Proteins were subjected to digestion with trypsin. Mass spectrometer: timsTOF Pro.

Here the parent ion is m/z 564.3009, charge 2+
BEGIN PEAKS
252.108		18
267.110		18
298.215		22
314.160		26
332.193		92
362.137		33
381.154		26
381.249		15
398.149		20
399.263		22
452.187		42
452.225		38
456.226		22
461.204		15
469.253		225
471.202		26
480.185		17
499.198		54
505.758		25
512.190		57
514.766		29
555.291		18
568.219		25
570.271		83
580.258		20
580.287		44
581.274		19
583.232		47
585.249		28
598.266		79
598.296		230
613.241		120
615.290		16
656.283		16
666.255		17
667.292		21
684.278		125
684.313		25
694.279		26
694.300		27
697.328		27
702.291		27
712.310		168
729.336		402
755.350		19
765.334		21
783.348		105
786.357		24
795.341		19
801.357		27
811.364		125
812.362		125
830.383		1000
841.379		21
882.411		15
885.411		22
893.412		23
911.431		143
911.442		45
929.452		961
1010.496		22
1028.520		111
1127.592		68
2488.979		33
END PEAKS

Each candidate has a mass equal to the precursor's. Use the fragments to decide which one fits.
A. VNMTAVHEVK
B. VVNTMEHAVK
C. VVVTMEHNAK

Option: C; peptide: VVVTMEHNAK. Matched ions (b and y): 3 for A, 5 for B and 10 for C.

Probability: 99%
Assignments:
830.38 y7
929.45 y8
729.34 y6
598.30 y5
469.25 y4
712.31 y6-NH3
1028.52 y9
332.19 y3
1127.59 prec
512.19 int(MEHN)
499.20 int(TMEH)
911.44 y8-H2O
580.29 y5-H2O
452.19 int(EHNA)
452.23 y4-NH3
362.14 int(TME)
514.77 y9 2+
381.15 int(EHN)
505.76 y9-H2O 2+
893.41 b8-NH3
298.22 b3
456.23 y8-H2O 2+
399.26 b4
398.15 int(MEH)
581.27 y5-NH3
555.29 prec-H2O 2+
267.11 int(EH)
252.11 int(HN)
381.25 b4-H2O
461.20 int(VTME)